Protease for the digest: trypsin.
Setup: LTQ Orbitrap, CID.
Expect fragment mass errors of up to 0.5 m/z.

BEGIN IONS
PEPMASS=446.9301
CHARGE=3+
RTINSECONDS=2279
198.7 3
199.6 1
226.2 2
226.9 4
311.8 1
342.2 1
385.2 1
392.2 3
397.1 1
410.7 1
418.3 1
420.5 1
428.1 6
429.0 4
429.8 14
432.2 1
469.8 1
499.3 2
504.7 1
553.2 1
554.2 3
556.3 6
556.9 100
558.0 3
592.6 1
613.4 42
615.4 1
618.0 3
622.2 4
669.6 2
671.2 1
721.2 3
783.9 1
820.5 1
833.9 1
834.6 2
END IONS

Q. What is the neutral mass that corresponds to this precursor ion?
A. It is 1337.768 Da, since (m/z − 1.00728) × 3 gives that value.

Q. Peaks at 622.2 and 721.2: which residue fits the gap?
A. Taking the difference yields 99.0, in agreement with valine (V), residue mass 99.1.

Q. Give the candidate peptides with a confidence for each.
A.
1. IIDYLVAEFKK (prob. 99%)

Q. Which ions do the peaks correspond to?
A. 226.9 -> b_2 | 499.3 -> y_8 2+ | 556.9 -> y_9 2+ | 613.4 -> y_10 2+ | 618.0 -> b_5 | 622.2 -> y_5 | 721.2 -> y_6